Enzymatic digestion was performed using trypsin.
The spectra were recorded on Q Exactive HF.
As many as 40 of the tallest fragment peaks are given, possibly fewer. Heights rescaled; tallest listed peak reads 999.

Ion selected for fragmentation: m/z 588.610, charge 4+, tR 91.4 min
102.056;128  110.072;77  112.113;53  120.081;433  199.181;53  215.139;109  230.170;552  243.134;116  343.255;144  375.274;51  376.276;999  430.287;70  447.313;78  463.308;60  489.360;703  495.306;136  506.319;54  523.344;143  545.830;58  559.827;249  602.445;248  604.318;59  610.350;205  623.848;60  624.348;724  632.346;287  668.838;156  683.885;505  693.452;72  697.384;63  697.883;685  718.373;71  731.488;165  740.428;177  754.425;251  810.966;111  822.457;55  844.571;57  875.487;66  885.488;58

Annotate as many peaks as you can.
y1 at 376.276, y2 at 489.360, y3 at 602.445, y4 at 731.488, y5 at 844.571, b1 at 343.255, b2 at 430.287, b4 at 632.346, b5^2 at 495.306, b6^2 at 559.827, b7^2 at 624.348, b8^2 at 697.883, b9^2 at 754.425, b10^2 at 810.966, b11^2 at 875.487, internal LE-CO at 215.139, internal LE at 243.134, immonium E at 102.056, immonium F at 120.081, whole tag at 230.170

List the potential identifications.
[TMT6plex]-LSSN[Deamidated]K[TMT6plex]EEFILEILK[TMT6plex], 98%

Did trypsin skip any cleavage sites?
Cleavage did not occur after K5; the total is 1.